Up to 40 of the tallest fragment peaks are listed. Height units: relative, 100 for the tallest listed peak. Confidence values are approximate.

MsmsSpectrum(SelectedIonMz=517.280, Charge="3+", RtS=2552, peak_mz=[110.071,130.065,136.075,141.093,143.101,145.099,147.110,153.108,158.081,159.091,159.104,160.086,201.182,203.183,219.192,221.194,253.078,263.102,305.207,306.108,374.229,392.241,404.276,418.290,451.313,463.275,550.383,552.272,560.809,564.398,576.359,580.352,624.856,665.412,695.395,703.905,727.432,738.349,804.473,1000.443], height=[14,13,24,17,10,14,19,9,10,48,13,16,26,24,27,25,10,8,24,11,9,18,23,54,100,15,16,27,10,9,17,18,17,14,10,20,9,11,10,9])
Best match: (itraq8)-SC(cam)WFDVK(itraq8)
Conf.: 0.99
Molecular formula: C57[13C]14H108N16[15N]2O18S | Calculated monoisotopic mass: 1548.8220 Da | Explained intensity: 31% | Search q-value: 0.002 | Source protein: Glutathione S-transferase (C7M84_002351, A0A423TR82) | Taxon: Penaeus vannamei | Precursor neutral mass: 1548.818 Da | Stretches of unproven order: none
Fragment annotation: y1 451.313, y2 550.383, y3 665.412, b1 392.241, b2 552.272, b3 738.349, b5 1000.443, immonium W 159.091

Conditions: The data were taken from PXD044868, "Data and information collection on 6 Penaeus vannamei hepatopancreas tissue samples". The sample was obtained from Penaeus vannamei. Hepatopancreas protein extraction, iTRAQ labelling of pooled subgroups (3 per group), LC-MS/MS on a Q Exactive HF. Recorded for this sample: material: hepatopancreas; treatment: white spot syndrome virus infection; time: 12 h post infection. The digesting enzyme was trypsin. Instrument: Q Exactive HF.